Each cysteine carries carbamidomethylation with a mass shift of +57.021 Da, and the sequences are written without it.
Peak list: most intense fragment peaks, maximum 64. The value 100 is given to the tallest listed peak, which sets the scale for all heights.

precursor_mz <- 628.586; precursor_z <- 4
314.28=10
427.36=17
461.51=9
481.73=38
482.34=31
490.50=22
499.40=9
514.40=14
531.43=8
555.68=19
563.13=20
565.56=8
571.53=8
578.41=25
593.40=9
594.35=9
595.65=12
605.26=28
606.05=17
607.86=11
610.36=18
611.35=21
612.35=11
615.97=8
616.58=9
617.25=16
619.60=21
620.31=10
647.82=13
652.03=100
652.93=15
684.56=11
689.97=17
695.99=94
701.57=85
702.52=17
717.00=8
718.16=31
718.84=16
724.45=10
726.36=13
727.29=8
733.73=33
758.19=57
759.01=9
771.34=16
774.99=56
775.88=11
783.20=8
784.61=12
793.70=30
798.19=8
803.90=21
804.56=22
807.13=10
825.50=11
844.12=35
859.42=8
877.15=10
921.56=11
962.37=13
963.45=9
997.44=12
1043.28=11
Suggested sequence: AELLPSDVTALVFQRPTTFDYK
Confidence: very strong
Backbone bonds with an ion: 9 of 21
Precursor neutral mass: 2510.315 Da
Order not shown by the fragments: A1-L3, P5-S6, F13-K22
Identified fragments: [(652.03, "y10^2"), (695.99, "y18^3"), (701.57, "y11^2"), (758.19, "y12^2"), (844.12, "y14^2"), (733.73, "y19^3"), (793.70, "y13^2"), (605.26, "b12^2"), (611.35, "b6"), (427.36, "b4"), (726.36, "b7"), (997.44, "b10"), (825.50, "b8"), (1043.28, "y18^2"), (314.28, "b3"), (593.40, "b6-H2O"), (727.29, "b7 13C")]

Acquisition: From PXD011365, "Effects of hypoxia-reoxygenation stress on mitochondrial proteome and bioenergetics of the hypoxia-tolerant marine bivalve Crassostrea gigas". The analysed material came from Magallana gigas. Sample details: material: gill mitochondria; extract: phosphoprotein-enriched mitochondrial proteins. The proteins underwent trypsin digestion. Fragment masses are of low resolution, good to about 0.5 m/z.